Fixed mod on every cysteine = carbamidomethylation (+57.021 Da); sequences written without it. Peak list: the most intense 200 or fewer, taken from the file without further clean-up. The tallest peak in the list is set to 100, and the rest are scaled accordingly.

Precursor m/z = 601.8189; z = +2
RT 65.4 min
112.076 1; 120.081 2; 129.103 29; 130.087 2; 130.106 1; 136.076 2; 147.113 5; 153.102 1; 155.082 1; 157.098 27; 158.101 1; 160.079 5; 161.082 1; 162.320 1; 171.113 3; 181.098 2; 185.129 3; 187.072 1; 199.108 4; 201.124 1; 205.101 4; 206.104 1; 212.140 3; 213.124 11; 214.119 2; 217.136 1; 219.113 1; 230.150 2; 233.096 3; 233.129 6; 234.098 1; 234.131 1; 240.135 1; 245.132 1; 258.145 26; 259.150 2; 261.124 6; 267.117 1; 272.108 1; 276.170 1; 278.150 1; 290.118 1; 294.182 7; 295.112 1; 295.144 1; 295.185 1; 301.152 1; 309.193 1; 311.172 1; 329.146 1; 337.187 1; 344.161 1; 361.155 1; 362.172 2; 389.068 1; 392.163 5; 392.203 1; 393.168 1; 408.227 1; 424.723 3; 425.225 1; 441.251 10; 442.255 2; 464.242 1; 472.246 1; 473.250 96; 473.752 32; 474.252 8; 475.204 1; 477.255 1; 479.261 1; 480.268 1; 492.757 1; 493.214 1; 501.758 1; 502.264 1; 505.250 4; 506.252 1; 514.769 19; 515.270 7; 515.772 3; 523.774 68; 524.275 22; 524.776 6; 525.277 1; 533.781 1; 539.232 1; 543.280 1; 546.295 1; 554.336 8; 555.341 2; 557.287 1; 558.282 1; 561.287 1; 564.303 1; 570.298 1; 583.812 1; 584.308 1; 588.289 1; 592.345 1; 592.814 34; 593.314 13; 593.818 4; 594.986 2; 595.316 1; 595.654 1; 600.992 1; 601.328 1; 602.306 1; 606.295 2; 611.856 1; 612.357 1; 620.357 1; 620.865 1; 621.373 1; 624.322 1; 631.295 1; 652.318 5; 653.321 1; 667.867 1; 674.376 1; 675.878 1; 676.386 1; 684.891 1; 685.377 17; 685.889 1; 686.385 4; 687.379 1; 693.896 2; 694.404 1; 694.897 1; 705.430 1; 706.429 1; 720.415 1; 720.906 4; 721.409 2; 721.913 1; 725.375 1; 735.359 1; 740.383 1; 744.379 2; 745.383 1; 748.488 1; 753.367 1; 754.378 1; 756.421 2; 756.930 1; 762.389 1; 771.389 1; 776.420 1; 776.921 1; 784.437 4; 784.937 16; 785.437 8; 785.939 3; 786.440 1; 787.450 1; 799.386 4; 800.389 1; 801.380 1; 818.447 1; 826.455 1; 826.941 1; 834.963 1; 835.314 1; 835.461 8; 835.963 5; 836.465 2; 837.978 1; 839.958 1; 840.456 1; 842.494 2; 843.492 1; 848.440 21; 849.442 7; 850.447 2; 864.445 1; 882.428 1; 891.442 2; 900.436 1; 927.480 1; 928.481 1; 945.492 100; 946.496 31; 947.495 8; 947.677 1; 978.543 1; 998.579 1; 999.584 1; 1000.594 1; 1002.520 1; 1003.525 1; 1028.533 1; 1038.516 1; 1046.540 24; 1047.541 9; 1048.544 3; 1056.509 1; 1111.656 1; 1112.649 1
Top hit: GVTPYMIFFK
Match confidence: 0.99
Modifications: none
Chemical formula: C60H87N11O13S
Calculated monoisotopic mass: 1201.6206 Da
Cleavages seen: 8 of 9
Protein: Translationally-controlled tumor protein (TPT1, P13693)
Protein positions: 155-164
Order not shown by the fragments: G1-V2
Fragment annotation: {"945.492": "y7", "473.250": "y7 2+", "523.774": "y8 2+", "592.814": "precursor-H2O 2+", "473.752": "y7 2+ M+1", "946.496": "y7 M+1", "129.103": "a2", "157.098": "b2", "258.145": "b3", "1046.540": "y8", "524.275": "y8 2+ M+1", "848.440": "y6", "514.769": "y8-H2O 2+", "685.377": "y5", "593.314": "precursor-H2O 2+ M+1", "441.251": "y3", "1047.541": "y8 M+1", "947.495": "y7 M+2", "474.252": "y7 2+ M+2", "554.336": "y4", "294.182": "y2", "849.442": "y6 M+1", "515.270": "y8-H2O 2+ M+1", "524.776": "y8 2+ M+2", "233.129": "int(PY-CO)", "261.124": "int(PY)", "147.113": "y1", "652.318": "int(PYMIF)", "392.163": "int(PYM)", "686.385": "y5 M+1", "199.108": "int(TP)", "593.818": "precursor-H2O 2+ M+2", "505.250": "int(PYMI)", "799.386": "int(PYMIFF)", "171.113": "int(TP-CO)", "424.723": "y6 2+", "515.772": "y8-H2O 2+ M+2", "1048.544": "y8 M+2", "130.087": "y1-NH3", "120.081": "imm F", "181.098": "int(TP-H2O)", "891.442": "b8-H2O", "136.076": "imm Y", "230.150": "a3", "362.172": "int(TPY)", "850.447": "y6 M+2", "442.255": "y3 M+1", "259.150": "b3 M+1", "555.341": "y4 M+1", "744.379": "b7-H2O", "800.389": "int(PYMIFF) M+1", "1038.516": "b9-H2O", "240.135": "b3-H2O", "158.101": "b2 M+1", "564.303": "y9-H2O 2+", "408.227": "int(IFF)", "493.214": "int(TPYM)", "344.161": "int(TPY-H2O)", "425.225": "y6 2+ M+1", "201.124": "int(VT)", "506.252": "int(PYMI) M+1", "130.106": "a2 M+1", "295.185": "y2 M+1", "295.112": "int(YM)", "393.168": "int(PYM) M+1", "276.170": "y2-H2O", "1028.533": "y8-H2O", "392.203": "int(MIF)", "631.295": "b6-H2O", "653.321": "int(PYMIF) M+1", "267.117": "int(YM-CO)", "525.277": "y8 2+ M+3", "745.383": "b7-H2O M+1", "245.132": "int(MI)", "762.389": "b7", "337.187": "b4-H2O", "295.144": "int(FF)", "217.136": "int(MI-CO)", "234.131": "int(PY-CO) M+1"}

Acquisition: Sample species: Homo sapiens. Fragmentation technique: HCD.